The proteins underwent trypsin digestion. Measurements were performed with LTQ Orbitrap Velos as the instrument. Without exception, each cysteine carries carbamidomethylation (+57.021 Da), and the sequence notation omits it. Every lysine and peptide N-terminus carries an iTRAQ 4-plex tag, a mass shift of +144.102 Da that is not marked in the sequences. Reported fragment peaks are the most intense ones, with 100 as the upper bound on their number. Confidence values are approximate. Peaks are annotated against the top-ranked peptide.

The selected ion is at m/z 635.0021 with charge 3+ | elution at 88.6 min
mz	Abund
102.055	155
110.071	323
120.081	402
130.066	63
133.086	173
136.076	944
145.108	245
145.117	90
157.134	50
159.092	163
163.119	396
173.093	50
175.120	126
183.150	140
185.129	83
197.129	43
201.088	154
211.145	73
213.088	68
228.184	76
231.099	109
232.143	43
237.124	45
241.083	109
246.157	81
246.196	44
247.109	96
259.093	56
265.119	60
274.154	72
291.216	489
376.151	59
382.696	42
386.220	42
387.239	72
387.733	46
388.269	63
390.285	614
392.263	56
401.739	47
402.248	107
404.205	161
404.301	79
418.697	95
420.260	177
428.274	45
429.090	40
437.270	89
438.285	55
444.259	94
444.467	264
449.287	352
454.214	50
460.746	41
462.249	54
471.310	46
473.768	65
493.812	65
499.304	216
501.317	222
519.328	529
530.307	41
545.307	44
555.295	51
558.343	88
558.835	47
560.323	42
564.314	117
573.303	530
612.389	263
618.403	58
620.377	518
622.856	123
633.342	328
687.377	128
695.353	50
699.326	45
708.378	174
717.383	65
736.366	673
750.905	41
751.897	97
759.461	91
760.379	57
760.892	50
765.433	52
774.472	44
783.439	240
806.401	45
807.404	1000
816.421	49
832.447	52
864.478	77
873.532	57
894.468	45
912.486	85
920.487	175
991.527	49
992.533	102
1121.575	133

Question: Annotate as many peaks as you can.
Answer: 291.216 is y_1, 390.285 is y_2, 519.328 is y_3, 620.377 is y_4, 783.439 is y_5, 912.486 is y_6, 274.154 is b_1, 387.239 is b_2, 444.259 is b_3, 573.303 is b_4, 736.366 is b_5, 807.404 is b_6, 920.487 is b_7, 991.527 is b_8, 501.317 is y_3-H2O, 765.433 is y_5-H2O, 894.468 is y_6-H2O, 555.295 is b_4-H2O, 246.157 is a_1, 545.307 is a_4, 157.134 is internal AL-CO, 173.093 is internal AE-CO, 185.129 is internal AL, 201.088 is internal AE, 213.088 is internal TE-H2O, 231.099 is internal TE, 237.124 is internal YT-CO, 247.109 is internal YT-H2O, 265.119 is internal YT, 102.055 is imm. E, 136.076 is imm. Y

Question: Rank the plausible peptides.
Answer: ELGEYALAEYTEVK
Assignment confidence: 0.99

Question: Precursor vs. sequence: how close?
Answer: Calculation gives m/z 635.0028, hence an error of -1.1 ppm.

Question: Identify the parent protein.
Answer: Retinaldehyde dehydrogenase 3 (ALDH1A3, P47895), residues 488 to 501.

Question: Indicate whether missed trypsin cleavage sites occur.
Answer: Missed sites: 0.